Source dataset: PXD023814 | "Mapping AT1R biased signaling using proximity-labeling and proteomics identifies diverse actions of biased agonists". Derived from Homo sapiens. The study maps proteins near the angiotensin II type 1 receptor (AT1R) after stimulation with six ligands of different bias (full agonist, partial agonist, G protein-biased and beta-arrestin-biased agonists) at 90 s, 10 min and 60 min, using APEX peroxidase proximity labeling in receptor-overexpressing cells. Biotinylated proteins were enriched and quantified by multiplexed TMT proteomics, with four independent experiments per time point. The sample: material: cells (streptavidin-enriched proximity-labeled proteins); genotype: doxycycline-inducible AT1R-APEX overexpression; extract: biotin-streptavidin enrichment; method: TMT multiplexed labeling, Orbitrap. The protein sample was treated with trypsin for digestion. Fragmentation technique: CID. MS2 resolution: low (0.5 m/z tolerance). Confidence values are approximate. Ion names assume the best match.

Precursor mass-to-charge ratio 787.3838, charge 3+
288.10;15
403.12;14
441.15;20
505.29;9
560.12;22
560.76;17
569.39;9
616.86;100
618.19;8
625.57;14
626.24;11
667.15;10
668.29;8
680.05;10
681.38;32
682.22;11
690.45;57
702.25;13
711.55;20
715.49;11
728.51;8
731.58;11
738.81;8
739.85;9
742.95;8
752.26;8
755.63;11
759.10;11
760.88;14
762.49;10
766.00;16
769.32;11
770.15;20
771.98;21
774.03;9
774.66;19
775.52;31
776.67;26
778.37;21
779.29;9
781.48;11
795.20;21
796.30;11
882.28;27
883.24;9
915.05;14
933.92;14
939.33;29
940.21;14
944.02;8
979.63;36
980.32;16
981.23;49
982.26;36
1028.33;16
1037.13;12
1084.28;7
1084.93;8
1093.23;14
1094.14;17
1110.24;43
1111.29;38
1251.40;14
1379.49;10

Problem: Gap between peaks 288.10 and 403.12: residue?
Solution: Delta = 115.02; match: aspartate (D) (residue mass 115.03).

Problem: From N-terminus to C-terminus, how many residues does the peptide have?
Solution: Number of residues: 18.

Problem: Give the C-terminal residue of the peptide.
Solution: Arginine, i.e. R.

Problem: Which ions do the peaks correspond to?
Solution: 288.10: y2+ | 403.12: y3+ | 441.15: b2+ | 560.12: b9-H2O++ | 569.39: b9++ | 616.86: b10-H2O++ | 625.57: b10++ | 667.15: b4+ | 680.05: y5+ | 681.38: b11-H2O++ | 690.45: b11++ | 702.25: y11-H2O++ | 739.85: y12++ | 795.20: y6+ | 796.30: y6+ isotope | 882.28: b6+ | 883.24: b6+ isotope | 939.33: b7+ | 940.21: b7+ isotope | 979.63: b15++ | 981.23: y7+ | 982.26: y7+ isotope | 1037.13: b16++ | 1084.28: b17-H2O++ | 1093.23: b17++ or y8-NH3+ | 1110.24: y8+ | 1111.29: y8+ isotope | 1379.49: b11+

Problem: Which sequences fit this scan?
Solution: [TMT6plex]-PNPENTGPTLEWDNYDLR
Assignment confidence: 99%
Alternative assignments: nothing close

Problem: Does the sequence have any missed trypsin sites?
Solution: No.

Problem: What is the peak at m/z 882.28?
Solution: The ion observed at m/z 882.28 is b6+. It represents the first 6 residues (PNPENT), charge 1+.

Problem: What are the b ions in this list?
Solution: b2, b4, b6, b7, b9, b10, b11, b15 and b16.

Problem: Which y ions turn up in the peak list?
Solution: y2, y3, y5, y6, y7, y8 and y12.